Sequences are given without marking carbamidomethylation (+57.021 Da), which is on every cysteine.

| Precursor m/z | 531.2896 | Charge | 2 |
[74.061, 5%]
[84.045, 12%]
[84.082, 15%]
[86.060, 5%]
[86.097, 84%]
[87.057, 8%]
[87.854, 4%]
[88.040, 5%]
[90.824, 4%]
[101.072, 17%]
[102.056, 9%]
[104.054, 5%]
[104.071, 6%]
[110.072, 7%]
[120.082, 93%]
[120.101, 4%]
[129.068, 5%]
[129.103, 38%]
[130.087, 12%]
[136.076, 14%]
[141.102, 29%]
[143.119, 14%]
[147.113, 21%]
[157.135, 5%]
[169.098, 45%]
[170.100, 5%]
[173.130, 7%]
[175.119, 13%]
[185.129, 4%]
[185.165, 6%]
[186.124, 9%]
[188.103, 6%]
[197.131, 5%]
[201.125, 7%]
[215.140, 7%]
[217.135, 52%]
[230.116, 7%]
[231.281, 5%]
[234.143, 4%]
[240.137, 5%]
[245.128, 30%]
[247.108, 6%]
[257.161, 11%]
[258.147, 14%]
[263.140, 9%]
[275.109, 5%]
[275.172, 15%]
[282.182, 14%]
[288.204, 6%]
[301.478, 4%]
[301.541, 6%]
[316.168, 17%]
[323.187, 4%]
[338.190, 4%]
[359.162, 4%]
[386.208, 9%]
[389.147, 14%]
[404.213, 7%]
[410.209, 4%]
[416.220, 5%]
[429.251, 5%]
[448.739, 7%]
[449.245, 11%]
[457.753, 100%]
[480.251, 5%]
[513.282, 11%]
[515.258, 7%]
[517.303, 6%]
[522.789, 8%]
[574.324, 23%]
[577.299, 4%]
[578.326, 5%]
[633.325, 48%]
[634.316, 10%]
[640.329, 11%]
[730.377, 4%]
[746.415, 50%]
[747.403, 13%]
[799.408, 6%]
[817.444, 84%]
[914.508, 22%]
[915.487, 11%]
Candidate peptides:
  FPALTQEQK	99%
Precursor mass error: +8.8 ppm | Intensity explained: 74% | Bond coverage: 7 of 8 | Order not fixed by the main ion series: T5-Q6
What each peak is: 74.061 (immonium T) | 84.045 (immonium E-H2O) | 84.082 (immonium K-NH3) | 86.097 (immonium L/I) | 101.072 (immonium Q) | 102.056 (immonium E) | 120.082 (immonium F) | 129.103 (y1-H2O) | 130.087 (y1-NH3) | 141.102 (PA-CO internal) | 147.113 (y1) | 157.135 (AL-CO internal) | 169.098 (PA internal) | 170.100 (PA internal M+1) | 185.129 (AL internal) | 197.131 (LT-H2O internal) | 215.140 (LT internal) | 217.135 (a2) | 230.116 (TQ internal) | 245.128 (b2) | 257.161 (y2-H2O) | 258.147 (y2-NH3) | 275.172 (y2) | 282.182 (PAL internal) | 316.168 (b3) | 386.208 (y3-H2O) | 404.213 (y3) | 429.251 (b4) | 448.739 (y8-H2O++) | 449.245 (y8-NH3++) | 457.753 (y8++) | 633.325 (y5) | 640.329 (PALTQE internal) | 746.415 (y6) | 817.444 (y7) | 914.508 (y8)

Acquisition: The sample derives from Homo sapiens. Experimental condition: material: kidney biopsy, formalin-fixed paraffin-embedded; clinical group: focal segmental glomerulosclerosis (children). Protease for the digest: trypsin. Fragmentation: HCD; instrument: Q Exactive HF.